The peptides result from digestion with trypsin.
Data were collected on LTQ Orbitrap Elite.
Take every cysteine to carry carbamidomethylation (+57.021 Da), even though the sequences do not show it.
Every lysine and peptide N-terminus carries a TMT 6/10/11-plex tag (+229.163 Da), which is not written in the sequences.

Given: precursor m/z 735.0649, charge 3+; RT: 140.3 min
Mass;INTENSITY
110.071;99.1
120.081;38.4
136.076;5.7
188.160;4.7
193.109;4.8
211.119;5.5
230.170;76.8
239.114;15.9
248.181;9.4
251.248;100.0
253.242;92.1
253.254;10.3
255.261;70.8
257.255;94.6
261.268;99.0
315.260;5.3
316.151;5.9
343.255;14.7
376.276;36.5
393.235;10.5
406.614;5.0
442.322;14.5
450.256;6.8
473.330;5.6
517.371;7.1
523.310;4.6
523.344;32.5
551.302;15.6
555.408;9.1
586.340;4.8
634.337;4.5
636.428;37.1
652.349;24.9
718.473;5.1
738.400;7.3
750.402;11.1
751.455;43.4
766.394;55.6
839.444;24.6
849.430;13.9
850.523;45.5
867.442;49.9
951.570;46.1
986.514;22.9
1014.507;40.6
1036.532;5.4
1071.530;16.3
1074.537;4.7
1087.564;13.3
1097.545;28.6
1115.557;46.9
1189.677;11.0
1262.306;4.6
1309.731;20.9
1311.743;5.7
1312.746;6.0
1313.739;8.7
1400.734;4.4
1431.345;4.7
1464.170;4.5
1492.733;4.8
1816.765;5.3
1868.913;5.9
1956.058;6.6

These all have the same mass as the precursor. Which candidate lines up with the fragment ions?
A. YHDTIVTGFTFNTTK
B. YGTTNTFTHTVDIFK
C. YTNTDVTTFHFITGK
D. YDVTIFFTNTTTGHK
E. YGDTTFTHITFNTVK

Chosen: B (YGTTNTFTHTVDIFK). For the b and y ions, the match counts are 2 for A, 15 for B, 2 for C, 2 for D and 3 for E.

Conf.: almost certain
Fragment annotation: 110.071: H immonium, 230.170: tag ion, 766.394: b5, 867.442: b6, 1115.557: b8, 951.570: y6, 850.523: y5, 751.455: y4, 1014.507: b7, 120.081: F immonium, 636.428: y3, 376.276: y1, 523.344: y2, 1097.545: b8-H2O, 652.349: b4, 839.444: a6, 986.514: a7, 239.114: internal TH, 551.302: b3, 849.430: b6-H2O, 1087.564: a8, 1189.677: y8, 393.235: b1, 738.400: a5, 450.256: b2, 316.151: internal TVD, 136.076: Y immonium, 211.119: internal TH-CO, 586.340: y8-H2O++, 523.310: a3, 634.337: b4-H2O